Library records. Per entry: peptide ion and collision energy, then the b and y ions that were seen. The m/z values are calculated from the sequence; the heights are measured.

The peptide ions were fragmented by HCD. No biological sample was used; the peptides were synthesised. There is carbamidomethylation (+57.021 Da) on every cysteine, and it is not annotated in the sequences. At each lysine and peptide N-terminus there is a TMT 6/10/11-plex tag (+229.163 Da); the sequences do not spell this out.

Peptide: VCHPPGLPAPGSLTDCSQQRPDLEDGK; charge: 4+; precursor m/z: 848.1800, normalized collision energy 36
[1200.587, 36] y20++ | [1158.632, 14] y8+ | [1152.060, 11] y19++ | [1116.541, 66] y18++ | [1068.016, 18] y17++ | [1039.505, 10] y16++ | [1002.531, 15] y7+ | [995.989, 10] y15++ |
[990.539, 25] b7+ | [939.447, 24] y14++ | [922.131, 16] y24+++ | [905.478, 4] y6+ | [888.923, 14] y13++ | [877.455, 10] b6+ | [831.409, 35] y12++ | [820.434, 2] b5+ |
[807.437, 6] b14++ | [800.727, 2] y20+++ | [790.451, 18] y5+ | [751.394, 6] y11++ | [744.697, 31] y18+++ | [723.381, 5] b4+ | [700.371, 4] b12++ | [677.367, 6] y4+ |
[643.849, 4] y9++ | [626.328, 100] b3+ | [579.818, 21] y8++ | [548.324, 8] y3+ | [544.300, 6] b8++ | [495.773, 66] b7++ | [489.269, 25] b2+ | [439.231, 41] b6++ |
[433.297, 46] y2+ | [376.276, 14] y1+ | [362.194, 6] b4++ | [329.239, 8] b1+ | [313.668, 12] b3++

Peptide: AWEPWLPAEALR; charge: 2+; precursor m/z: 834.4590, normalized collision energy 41
[1367.711, 7] y11+ | [1181.631, 7] y10+ | [1052.589, 59] y9+ | [1012.545, 11] b6+ | [955.536, 5] y8+ | [899.461, 25] b5+ | [769.457, 10] y7+ | [713.382, 18] b4+ |
[656.373, 36] y6+ | [616.329, 71] b3+ | [559.320, 3] y5+ | [488.283, 13] y4+ | [487.287, 47] b2+ | [359.240, 30] y3+ | [301.207, 100] b1+ | [288.203, 6] y2+ |
[175.119, 51] y1+

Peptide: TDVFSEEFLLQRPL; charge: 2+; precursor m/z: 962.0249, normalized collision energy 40
[1592.832, 4] y13+ | [1477.805, 9] y12+ | [1378.737, 8] y11+ | [1297.651, 8] b9+ | [1231.668, 7] y10+ | [1184.567, 20] b8+ | [1144.636, 3] y9+ | [1037.499, 38] b7+ |
[1015.594, 9] y8+ | [908.456, 22] b6+ | [886.551, 11] y7+ | [847.951, 4] b12++ | [779.414, 10] b5+ | [739.482, 3] y6+ | [692.382, 20] b4+ | [626.398, 6] y5+ |
[545.313, 26] b3+ | [513.314, 5] y4+ | [446.245, 100] b2+ | [385.256, 5] y3+ | [331.218, 15] b1+ | [229.155, 26] y2+ | [132.102, 2] y1+

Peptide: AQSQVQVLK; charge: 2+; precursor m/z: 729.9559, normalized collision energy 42
[1158.704, 5] y8+ | [1083.636, 10] b8+ | [1030.646, 12] y7+ | [970.552, 28] b7+ | [943.614, 7] y6+ | [871.484, 71] b6+ | [815.555, 19] y5+ | [743.425, 55] b5+ |
[716.487, 36] y4+ | [644.357, 100] b4+ | [588.428, 39] y3+ | [516.298, 40] b3+ | [489.360, 66] y2+ | [472.311, 2] y6++ | [429.266, 65] b2+ | [376.276, 93] y1+ |
[301.207, 75] b1+

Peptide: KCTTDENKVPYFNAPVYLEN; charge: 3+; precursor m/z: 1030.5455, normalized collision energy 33
[1763.993, 2] b9+ | [1358.225, 5] b17++ | [1276.693, 16] b16++ | [1227.159, 5] b15++ | [1193.624, 2] b6+ | [1178.632, 61] b14++ | [1143.114, 43] b13++ | [1086.092, 15] b12++ |
[1064.581, 11] b5+ | [1012.558, 16] b11++ | [931.026, 3] b10++ | [882.500, 100] b9++ | [832.966, 48] b8++ | [805.409, 3] y7+ | [734.372, 15] y6+ | [654.337, 2] b7++ |
[597.315, 3] b6++ | [587.428, 7] b1+ | [538.251, 10] y4+ | [532.794, 20] b5++ | [475.281, 2] b4++ | [375.187, 8] y3+ | [262.103, 16] y2+ | [133.061, 10] y1+